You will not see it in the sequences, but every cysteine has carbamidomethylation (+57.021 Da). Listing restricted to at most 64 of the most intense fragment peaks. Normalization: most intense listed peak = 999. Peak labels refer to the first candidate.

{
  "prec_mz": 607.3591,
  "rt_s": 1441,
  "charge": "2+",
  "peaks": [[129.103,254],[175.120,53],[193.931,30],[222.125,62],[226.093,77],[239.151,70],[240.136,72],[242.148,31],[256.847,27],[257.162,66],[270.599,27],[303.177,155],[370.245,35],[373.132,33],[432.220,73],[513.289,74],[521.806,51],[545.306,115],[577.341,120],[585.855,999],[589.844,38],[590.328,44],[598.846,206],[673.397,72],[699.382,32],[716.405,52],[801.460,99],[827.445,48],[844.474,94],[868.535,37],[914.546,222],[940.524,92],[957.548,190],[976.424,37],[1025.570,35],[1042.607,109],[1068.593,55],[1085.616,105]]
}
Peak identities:
y1 +R: 175.12
y2 +Q: 303.18
y3 +E: 432.22
y4 +L: 545.31
y5 +K[Carbamyl]: 716.41
y6 +Q: 844.47
y7 +L: 957.55
y8 +Q: 1085.62
b2 +KQ: 257.16
b3 +L: 370.25
y5-NH3: 699.38
y6-NH3: 827.45
y7-NH3: 940.52
y8-NH3: 1068.59
b2-H2O: 239.15
b2-NH3: 240.14
parent-NH3²⁺: 598.85
Best hit: KQLQK[Carbamyl]LEQR
Match confidence: 0.90
Precursor error: +8.0 ppm | Share of listed intensity explained: 38% | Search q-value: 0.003 | Order not shown by the fragments: none

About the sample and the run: Species in the dataset: Anolis carolinensis and Pogona vitticeps. Conditions of this sample: material: back skin. The digest was prepared with trypsin. Which instrument and fragmentation? Orbitrap Exploris 480 and HCD.